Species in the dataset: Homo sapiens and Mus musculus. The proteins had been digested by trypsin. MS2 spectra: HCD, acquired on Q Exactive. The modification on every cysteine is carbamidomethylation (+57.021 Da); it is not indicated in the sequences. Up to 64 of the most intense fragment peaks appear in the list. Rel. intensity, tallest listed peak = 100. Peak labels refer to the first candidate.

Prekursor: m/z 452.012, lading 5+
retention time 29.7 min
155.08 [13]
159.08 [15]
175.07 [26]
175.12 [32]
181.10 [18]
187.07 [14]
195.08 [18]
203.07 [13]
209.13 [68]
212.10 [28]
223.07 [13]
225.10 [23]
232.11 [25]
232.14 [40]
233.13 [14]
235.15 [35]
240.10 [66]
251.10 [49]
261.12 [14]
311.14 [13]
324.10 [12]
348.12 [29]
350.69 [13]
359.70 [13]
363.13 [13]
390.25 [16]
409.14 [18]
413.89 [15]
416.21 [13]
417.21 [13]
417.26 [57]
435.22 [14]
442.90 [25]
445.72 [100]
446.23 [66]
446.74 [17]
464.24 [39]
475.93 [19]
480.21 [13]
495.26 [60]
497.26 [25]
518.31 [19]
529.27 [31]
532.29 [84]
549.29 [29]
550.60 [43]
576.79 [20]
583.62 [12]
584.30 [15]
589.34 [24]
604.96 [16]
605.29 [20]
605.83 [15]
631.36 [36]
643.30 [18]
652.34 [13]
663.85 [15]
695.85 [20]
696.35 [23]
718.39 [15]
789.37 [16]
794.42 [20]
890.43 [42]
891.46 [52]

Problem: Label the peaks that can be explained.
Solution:
175.12  y1 +R
232.14  y2 +G
417.26  y4 +GK
209.13  y4^2
532.29  y5 +D
631.36  y6 +V
794.42  y7 +Y
652.34  y11^2
435.22  y11^3
695.85  y12^2 +S
464.24  y12^3
497.26  y13^3 +V
550.60  y14^3 +C
604.96  y15^3 +Y
643.30  y16^3 +D
663.85  y12-64^2
240.10  b2-18
311.14  b3-18
605.29  y15^3 isotope
696.35  y12^2 isotope

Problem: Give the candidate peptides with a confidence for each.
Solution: EQADYCVSHM(+15.99)KPYVDGKGR (0.99)

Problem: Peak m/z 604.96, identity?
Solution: At m/z 604.96 the ion is y15^3, which denotes the last 15 residues (YCVSHMKPYVDGKGR), charge 3+.

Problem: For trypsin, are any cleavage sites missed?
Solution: Total missed: 1 (after K17).

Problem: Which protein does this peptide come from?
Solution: Spectrin alpha chain, non-erythrocytic 1 (SPTAN1, Q13813, Homo sapiens), residues 2436 to 2454; it is shared, with other genes numbering 1.